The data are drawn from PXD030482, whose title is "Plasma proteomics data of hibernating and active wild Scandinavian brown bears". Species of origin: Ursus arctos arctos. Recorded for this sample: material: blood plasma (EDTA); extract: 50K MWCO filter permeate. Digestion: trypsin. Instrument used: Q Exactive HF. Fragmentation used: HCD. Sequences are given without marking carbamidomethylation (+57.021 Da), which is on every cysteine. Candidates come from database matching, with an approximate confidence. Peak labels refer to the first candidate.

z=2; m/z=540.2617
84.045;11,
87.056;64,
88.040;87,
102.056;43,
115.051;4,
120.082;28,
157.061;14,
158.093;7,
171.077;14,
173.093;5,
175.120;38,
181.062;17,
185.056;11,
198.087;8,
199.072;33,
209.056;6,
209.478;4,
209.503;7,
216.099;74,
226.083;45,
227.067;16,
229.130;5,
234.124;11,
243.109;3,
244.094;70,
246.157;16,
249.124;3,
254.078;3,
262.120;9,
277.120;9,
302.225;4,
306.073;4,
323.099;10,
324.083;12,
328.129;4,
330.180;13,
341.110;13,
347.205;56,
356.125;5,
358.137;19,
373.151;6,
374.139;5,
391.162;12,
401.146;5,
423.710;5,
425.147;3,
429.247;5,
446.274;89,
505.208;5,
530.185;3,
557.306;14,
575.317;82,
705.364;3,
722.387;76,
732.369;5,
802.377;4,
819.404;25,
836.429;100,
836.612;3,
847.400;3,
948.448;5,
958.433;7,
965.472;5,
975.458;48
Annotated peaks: y(7) = 836.429; y(4) = 446.274; y(5) = 575.317; y(6) = 722.387; a(2) = 216.099; b(2) = 244.094; a(1) = 87.056; y(3) = 347.205; b(2)-H2O = 226.083; Imm-E = 102.056; y(1) = 175.120; Imm-F = 120.082; y(7)-NH3 = 819.404; b(3) = 358.137; y(2) = 246.157; b(2)-NH3 = 227.067; y(5)-H2O = 557.306; y(3)-NH3 = 330.180; b(3)-NH3 = 341.110; int. ENF = 391.162; Imm-E-H2O = 84.045; int. NF-CO = 234.124; int. NF = 262.120; int. FE = 277.120; y(1)-NH3 = 158.093; int. ENF-H2O = 373.151; y(2)-NH3 = 229.130; y(8)-NH3 = 948.448; int. TA = 173.093; y(8) = 965.472; y(4)-NH3 = 429.247; b(4) = 505.208; int. FE-CO = 249.124; y(6)-NH3 = 705.364
Best hit: NENFEVTAR - firm, 99%
PTMs: none
Molecular formula: C45H70N14O17
Calculated monoisotopic mass: 1078.5043 Da
Mass error: +4.2 ppm
Share of listed intensity explained: 74%
Backbone bonds with an ion: 8 of 8
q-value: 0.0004
Neutral mass: 1078.509 Da
Order taken from the database: none